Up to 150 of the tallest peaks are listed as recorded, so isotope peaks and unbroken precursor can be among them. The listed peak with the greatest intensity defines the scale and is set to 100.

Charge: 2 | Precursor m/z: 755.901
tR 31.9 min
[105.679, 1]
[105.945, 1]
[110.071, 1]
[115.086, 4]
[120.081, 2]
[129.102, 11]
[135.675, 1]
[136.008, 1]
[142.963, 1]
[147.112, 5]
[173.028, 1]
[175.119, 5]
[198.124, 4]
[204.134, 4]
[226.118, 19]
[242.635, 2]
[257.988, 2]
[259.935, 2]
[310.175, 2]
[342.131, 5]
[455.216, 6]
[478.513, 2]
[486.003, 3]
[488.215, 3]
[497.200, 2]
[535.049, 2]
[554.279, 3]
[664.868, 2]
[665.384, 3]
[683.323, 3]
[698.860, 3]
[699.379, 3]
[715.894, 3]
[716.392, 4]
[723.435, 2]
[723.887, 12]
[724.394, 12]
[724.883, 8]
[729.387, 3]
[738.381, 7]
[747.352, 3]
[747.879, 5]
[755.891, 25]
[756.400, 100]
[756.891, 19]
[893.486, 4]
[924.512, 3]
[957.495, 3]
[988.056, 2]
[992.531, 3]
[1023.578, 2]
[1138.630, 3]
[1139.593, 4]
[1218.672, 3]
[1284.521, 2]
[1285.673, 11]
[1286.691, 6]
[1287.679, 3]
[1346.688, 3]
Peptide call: PQFDVSNATLKYK (confidence 99%)
Modified residues: none
Theoretical neutral mass: 1509.7827 Da
Measured neutral mass: 1509.787 Da
Identified fragments:
147.112,y1
310.175,y2
723.435,y6
924.512,y8
1023.578,y9
1285.673,y11
226.118,b2
488.215,b4
129.102,y1-H2O
698.860,y12-NH3^2
198.124,a2
755.891,p^2
120.081,immonium F

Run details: Recorded for this sample: run type: standard. Fragmentation was carried out by HCD. Material: synthetic peptides.